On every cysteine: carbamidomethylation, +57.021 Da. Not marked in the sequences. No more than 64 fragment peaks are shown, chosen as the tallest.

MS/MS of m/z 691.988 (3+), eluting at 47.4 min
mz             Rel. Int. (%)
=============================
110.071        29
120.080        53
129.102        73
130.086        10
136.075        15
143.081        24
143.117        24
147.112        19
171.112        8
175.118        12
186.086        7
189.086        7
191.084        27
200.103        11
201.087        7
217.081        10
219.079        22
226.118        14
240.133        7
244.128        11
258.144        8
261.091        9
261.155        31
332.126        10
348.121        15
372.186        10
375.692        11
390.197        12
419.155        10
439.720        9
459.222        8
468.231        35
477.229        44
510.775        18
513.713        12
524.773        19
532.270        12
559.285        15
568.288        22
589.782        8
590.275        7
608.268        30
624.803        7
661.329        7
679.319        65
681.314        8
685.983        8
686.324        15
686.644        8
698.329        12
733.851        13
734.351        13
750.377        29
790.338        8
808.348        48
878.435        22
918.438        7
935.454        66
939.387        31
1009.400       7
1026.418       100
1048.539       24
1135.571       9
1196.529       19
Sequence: KASASSFAQGISMEAMSENK
Chance of being right: 99%
Other contenders: none
Modifications: none
Calculated mass: 2072.9507 Da
Share of listed intensity explained: 82%
Bonds covered: 13 of 19
Species: Homo sapiens
Residues the ladder does not order: K1-S6, F7-A8
Peak annotations: 120.080 (F immonium), 129.102 (y1-18), 130.086 (y1-17), 143.117 (int GI-28), 147.112 (y1), 171.112 (int GI), 186.086 (int QG), 189.086 (int SE-28), 191.084 (int SM-28), 200.103 (int AQ), 201.087 (int EA), 217.081 (int SE), 219.079 (int SM), 240.133 (int GIS-18), 244.128 (y2-17), 258.144 (int GIS), 261.091 (int ME), 261.155 (y2), 332.126 (int MEA), 348.121 (int SME), 372.186 (y3-18), 375.692 (b8^2+), 390.197 (y3), 419.155 (int SMEA), 439.720 (b9^2+), 459.222 (y4-18), 468.231 (b10^2+), 477.229 (y4), 513.713 (y9^2+), 524.773 (b11^2+), 532.270 (b6), 559.285 (b12-18^2+), 568.288 (b12^2+), 608.268 (y5), 624.803 (b13-18^2+), 661.329 (b7-18), 685.983 (p-18^3+), 698.329 (b14^2+), 733.851 (b15^2+), 734.351 (b15^2+ M+1), 750.377 (b8), 790.338 (y7-18), 808.348 (y7), 878.435 (b9), 935.454 (b10), 939.387 (y8), 1009.400 (y9-17), 1026.418 (y9), 1048.539 (b11), 1135.571 (b12), 1196.529 (y11)

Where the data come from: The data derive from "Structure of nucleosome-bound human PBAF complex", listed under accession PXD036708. Origin (species): Homo sapiens. Recorded for this sample: strain: Expi293F; material: purified recombinant PBAF complex bound to acetylated nucleosome; treatment: DSS cross-linking with ADP-BeF3. Digest: trypsin. Instrument: Q Exactive (fragmentation by HCD).